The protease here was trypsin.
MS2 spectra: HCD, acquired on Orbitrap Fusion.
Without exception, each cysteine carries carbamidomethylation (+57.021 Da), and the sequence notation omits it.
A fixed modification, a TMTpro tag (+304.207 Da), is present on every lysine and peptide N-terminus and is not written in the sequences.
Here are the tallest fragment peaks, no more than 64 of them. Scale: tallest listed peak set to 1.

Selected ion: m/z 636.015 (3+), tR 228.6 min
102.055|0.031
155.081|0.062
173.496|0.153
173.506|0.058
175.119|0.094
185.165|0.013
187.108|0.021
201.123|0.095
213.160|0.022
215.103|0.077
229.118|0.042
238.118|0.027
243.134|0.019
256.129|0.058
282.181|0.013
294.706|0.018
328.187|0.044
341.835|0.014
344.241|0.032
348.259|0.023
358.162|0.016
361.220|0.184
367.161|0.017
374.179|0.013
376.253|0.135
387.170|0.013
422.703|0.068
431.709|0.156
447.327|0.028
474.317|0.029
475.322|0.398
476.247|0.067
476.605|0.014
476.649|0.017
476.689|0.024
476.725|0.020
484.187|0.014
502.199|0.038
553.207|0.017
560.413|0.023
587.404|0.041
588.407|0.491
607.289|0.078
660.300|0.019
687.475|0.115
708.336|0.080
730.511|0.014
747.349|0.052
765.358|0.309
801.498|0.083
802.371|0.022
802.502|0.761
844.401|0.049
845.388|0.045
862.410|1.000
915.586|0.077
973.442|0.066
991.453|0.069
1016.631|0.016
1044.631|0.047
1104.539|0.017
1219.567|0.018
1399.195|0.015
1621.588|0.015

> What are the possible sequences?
{"AVLVDLEPGTMDSVR": "high, 99%"}

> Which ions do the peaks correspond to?
862.410: y8, 802.502: b5, 588.407: b3, 475.322: b2, 765.358: y7, 361.220: y3, 431.709: y8++, 376.253: b1, 687.475: b4, 201.123: internal-DL-CO, 175.119: y1, 708.336: y6, 607.289: y5, 915.586: b6, 215.103: internal-VD, 991.453: y9, 422.703: y8-H2O++, 476.247: y4, 973.442: y9-H2O, 155.081: internal-PG, 256.129: internal-PGT, 747.349: y7-H2O, 844.401: y8-H2O, 1044.631: b7, 845.388: y8-NH3, 328.187: internal-LVD, 229.118: internal-DL, 502.199: internal-PGTMD, 102.055: immonium E, 447.327: a2, 238.118: internal-PGT-H2O, 560.413: a3, 348.259: a1, 213.160: internal-VL, 187.108: internal-SV, 243.134: internal-LE, 1219.567: y11, 1104.539: y10, 358.162: internal-DLE, 1016.631: a7, 185.165: internal-VL-CO, 374.179: y7-H2O++, 387.170: internal-PGTM

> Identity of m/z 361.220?
Peak at m/z 361.220, assigned y3: the last 3 residues (SVR), charge 1+.

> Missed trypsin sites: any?
No, none.

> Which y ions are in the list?
y1, y3, y4, y5, y6, y7, y8, y9, y10 and y11.